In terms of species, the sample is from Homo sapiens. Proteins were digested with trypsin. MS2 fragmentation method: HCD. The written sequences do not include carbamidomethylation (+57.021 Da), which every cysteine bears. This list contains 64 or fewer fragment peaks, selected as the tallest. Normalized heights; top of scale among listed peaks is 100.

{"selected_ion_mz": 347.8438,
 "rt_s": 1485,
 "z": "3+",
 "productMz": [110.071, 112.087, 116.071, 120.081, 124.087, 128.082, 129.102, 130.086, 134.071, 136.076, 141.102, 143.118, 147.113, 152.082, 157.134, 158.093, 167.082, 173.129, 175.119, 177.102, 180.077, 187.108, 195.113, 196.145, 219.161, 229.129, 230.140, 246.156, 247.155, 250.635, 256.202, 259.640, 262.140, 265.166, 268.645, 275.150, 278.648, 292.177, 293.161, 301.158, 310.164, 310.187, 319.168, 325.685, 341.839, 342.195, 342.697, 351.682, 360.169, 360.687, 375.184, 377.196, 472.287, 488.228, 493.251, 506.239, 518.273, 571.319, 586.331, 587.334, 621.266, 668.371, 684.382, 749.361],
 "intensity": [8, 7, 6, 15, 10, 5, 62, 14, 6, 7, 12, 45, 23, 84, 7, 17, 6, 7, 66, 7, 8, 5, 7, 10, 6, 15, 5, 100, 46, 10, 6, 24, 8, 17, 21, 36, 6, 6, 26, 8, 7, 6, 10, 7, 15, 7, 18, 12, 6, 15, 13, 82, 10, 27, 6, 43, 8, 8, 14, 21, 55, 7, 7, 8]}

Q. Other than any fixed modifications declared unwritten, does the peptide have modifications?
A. Yes - acetylation on the N-terminus.

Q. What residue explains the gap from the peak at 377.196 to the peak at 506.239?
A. The distance between the peaks is 129.043, which fits the residue mass of glutamate (E), 129.043.

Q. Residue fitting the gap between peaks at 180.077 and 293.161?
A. That is a gap of 113.084, so it matches leucine or isoleucine (L/I) (residue mass 113.084).

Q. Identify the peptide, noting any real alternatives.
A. [Acetyl]-HLKDEMAR
Confidence: almost certain, 99%

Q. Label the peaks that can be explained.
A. y2 246.16, a1 152.08, y3 377.20, y1 175.12, y5 621.27, y4 506.24, b2-H2O 275.15, y4-H2O 488.23, b2 293.16, b4-H2O++ 259.64, b4++ 268.65, y1-NH3 158.09, a2 265.17, y2-NH3 229.13, precursor-H2O+++ 341.84, y6++ 375.18, b1 180.08, b4-H2O 518.27, imm H 110.07, y6 749.36, imm R-NH3 112.09, y3-NH3 360.17